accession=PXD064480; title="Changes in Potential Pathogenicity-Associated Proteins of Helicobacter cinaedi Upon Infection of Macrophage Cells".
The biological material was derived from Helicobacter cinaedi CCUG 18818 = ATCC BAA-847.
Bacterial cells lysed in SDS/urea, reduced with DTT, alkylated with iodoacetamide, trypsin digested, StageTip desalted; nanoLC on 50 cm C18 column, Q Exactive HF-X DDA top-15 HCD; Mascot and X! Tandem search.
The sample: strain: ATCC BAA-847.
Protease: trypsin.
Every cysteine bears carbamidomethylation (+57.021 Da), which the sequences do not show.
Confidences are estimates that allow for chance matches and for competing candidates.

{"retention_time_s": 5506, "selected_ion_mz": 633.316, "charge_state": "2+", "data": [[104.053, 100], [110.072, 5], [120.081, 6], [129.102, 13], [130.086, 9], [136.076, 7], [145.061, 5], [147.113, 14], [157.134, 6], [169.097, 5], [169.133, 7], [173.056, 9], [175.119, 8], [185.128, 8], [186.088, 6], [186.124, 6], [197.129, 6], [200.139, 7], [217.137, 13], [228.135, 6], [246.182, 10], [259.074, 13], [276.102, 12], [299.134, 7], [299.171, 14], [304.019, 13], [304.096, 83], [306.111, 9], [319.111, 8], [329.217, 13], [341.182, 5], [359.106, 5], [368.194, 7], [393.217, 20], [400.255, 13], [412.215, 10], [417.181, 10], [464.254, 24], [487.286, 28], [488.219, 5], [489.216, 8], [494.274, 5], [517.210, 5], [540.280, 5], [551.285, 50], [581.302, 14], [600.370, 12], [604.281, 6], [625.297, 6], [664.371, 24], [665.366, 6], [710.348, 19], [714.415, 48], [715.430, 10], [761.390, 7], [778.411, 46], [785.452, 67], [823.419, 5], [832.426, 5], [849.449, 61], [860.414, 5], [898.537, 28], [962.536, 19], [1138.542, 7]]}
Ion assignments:
y1	147.113
y2	246.182
y3	393.217
y4	464.254
y5	551.285
y6	664.371
y7	778.411
y8	849.449
y9	962.536
b2	173.056
b3	304.096
b4	417.181
b5	488.219
y1-H2O	129.102
y1-NH3	130.086
y3-CH4SO	329.217
y4-CH4SO	400.255
y5-CH4SO	487.286
y6-CH4SO	600.370
y7-CH4SO	714.415
y7-NH3	761.390
y8-CH4SO	785.452
y8-NH3	832.426
y9-CH4SO	898.537
a2	145.061
a3	276.102
int(LA-CO)	157.134
int(LA)	185.128
int(AN)	186.088
int(NL-CO)	200.139
int(NL)	228.135
int(LAN)	299.171
int(SAM(ox))	306.111
immonium M	104.053
Rank 1: DGMLANLSAM(ox)VK, firm, 99%
Chemical formula: C52H92N14O18S2
Calculated mass: 1264.6155 Da
Explained intensity: 77%
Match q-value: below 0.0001
Source protein: C4-dicarboxylate transporter DcuA (HCBAA847_2141, A0AAI8QHT3)
Location: 377-388
Observed mass: 1264.617 Da